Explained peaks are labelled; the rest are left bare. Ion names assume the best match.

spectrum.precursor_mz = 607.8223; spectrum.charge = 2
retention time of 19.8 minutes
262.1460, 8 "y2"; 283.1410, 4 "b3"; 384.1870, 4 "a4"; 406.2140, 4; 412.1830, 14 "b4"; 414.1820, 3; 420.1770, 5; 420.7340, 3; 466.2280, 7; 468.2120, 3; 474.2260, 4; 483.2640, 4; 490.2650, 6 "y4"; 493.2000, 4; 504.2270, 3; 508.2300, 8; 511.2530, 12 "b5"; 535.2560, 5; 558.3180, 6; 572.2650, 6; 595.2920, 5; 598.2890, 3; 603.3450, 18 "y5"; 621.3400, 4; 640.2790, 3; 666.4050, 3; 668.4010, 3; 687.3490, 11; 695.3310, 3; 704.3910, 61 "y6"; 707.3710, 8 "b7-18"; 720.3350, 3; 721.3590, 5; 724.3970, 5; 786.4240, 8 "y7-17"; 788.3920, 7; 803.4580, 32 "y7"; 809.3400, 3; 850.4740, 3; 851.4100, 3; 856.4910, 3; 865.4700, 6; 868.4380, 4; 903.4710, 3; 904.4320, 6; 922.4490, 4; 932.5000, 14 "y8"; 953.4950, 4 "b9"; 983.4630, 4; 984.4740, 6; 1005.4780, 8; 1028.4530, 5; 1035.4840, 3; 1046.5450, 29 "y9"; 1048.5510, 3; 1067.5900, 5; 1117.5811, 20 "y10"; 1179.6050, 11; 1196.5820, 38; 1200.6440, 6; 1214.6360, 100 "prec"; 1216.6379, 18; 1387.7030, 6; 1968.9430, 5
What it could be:
1. PANEVTLLDSR [0.99]
Modifications: none; Matched intensity: 56%; Bonds covered: 8 of 10; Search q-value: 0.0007; Protein: Ephrin type-A receptor 4 (Epha4, Q03137); Taxon: Mus musculus; Residues whose order the peaks leave open: L8-D9, S10-R11

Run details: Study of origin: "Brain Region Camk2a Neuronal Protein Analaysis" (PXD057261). The sample material stems from Mus musculus. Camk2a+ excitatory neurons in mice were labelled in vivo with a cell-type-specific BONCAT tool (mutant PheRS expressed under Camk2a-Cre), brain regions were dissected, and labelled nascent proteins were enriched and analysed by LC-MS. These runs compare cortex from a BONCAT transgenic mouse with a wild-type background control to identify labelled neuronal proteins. Sample conditions: extract: BONCAT-labelled protein enrichment (DBCO beads). Protease for the digest: trypsin. Spectra from timsTOF Pro.